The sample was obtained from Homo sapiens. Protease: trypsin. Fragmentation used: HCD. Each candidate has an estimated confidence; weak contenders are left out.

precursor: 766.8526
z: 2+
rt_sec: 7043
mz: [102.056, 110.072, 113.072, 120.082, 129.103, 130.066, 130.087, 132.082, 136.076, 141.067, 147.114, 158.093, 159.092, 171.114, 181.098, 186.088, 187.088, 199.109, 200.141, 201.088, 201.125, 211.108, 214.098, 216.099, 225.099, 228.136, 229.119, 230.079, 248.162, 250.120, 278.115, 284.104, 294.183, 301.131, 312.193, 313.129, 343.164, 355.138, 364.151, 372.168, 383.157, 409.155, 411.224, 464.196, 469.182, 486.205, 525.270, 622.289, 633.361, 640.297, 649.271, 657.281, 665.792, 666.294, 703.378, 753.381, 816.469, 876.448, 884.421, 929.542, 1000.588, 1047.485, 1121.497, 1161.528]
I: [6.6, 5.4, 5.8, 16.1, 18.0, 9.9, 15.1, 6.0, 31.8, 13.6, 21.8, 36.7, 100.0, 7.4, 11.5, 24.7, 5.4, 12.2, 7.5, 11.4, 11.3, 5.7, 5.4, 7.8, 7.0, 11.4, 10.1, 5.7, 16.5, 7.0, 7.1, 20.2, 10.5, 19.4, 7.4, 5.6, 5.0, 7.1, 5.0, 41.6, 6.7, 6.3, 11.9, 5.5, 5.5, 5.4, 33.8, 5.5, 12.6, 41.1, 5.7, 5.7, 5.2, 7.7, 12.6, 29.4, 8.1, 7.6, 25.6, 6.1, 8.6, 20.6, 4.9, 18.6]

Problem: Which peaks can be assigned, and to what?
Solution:
159.092	imm. W
372.168	b3
640.297	y5
158.093	a2
525.270	y4
136.076	imm. Y
753.381	y6
884.421	y7
186.088	b2
147.114	y1
1047.485	y8
301.131	internal-WN
1161.528	y9
129.103	y1-H2O
248.162	y2
130.087	y1-NH3
411.224	y3
201.125	internal-LN[+0.9840]-CO
229.119	internal-LN[+0.9840]
666.294	y10-NH3++ iso1
355.138	b3-NH3
278.115	internal-NY
250.120	internal-NY-CO
409.155	internal-NYM
649.271	b5
230.079	internal-N[+0.9840]N
464.196	internal-WNY
622.289	y5-H2O
469.182	b4-NH3
665.792	y10-NH3++
343.164	internal-LN[+0.9840]N

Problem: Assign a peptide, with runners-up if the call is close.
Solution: NAWNYMLN[+0.9840]NYTK
Certainty: highly likely

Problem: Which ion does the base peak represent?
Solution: Ion: imm. W. m/z: 159.092. Corresponds to the immonium ion of tryptophan.